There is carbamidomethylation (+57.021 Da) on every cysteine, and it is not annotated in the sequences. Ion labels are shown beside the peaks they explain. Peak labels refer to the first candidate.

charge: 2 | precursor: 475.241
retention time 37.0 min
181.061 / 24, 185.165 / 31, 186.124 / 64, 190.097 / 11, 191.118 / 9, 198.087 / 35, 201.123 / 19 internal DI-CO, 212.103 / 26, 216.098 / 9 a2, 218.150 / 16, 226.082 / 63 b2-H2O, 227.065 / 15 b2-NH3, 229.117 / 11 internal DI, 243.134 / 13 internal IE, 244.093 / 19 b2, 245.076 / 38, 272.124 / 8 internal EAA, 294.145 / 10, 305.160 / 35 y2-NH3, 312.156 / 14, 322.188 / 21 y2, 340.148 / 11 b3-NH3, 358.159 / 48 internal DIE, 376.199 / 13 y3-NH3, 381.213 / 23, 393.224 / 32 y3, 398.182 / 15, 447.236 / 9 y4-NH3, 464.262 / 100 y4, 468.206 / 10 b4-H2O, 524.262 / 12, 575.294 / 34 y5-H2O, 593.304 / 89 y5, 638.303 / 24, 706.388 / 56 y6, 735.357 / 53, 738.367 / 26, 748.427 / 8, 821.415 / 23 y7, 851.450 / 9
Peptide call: QDIEAAFR
P(correct): 99%
Next best: -
Mods: none | Elemental formula: C41H64N12O14 | Calculated mass: 948.4665 Da | Explained intensity: 59% | Cleavages seen: 6 of 7 | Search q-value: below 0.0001 | Source protein: Cilia- and flagella-associated protein 251 (LMXM_25_1600, E9AXP0) | Position in protein: 1055-1062 | Neutral mass: 948.467 Da

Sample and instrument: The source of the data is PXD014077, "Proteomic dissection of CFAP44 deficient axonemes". Organism: Leishmania mexicana MHOM/GT/2001/U1103. Sample details: strain: MHOM/GT/2001/U1103 Cas9 T7; material: flagellar skeletons (axonemes) of promastigotes; genotype: parental (Cas9 T7); extract: detergent- and salt-insoluble flagellar skeleton fraction. Enzyme: trypsin. Instrument and fragmentation method: Q Exactive, HCD.